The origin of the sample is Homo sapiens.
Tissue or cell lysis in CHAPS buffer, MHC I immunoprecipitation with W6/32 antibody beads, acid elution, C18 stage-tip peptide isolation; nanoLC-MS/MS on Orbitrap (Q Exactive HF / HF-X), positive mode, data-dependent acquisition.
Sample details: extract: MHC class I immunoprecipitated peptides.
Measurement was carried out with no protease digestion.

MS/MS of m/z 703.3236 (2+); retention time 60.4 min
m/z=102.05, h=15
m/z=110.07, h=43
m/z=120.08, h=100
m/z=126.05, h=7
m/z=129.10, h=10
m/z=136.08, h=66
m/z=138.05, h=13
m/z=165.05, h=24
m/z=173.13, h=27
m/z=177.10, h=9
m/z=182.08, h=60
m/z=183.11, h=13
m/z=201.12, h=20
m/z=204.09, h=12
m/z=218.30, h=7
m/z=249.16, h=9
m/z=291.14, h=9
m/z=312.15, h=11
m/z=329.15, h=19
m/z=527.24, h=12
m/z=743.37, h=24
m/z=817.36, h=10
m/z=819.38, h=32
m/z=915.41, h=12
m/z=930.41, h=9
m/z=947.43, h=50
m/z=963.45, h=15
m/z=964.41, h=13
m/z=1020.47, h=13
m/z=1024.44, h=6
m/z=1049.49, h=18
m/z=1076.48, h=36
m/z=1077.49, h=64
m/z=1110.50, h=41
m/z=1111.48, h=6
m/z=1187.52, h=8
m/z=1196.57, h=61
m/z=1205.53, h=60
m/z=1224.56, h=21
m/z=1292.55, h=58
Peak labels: imm E 102.05, imm F 120.08, imm Y 136.08, a2 173.13, y1 182.08, b2-H2O 183.11, b2 201.12, b3-H2O 312.15, y2 329.15, b6 743.37, y7 819.38, y8-NH3 930.41, y8 947.43, b8 963.45, b9 1020.47, y9 1076.48, b10 1077.49, y10-H2O 1187.52, a11 1196.57, y10 1205.53, b11 1224.56, y11 1292.55
Rank 1: LSEEQRYGGGFY [near certain]
Calculated monoisotopic mass: 1404.6310 Da; Mass error: +1.2 ppm; Matched intensity: 75%; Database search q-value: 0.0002; Protein's organism: Homo sapiens; Neutral mass: 1404.633 Da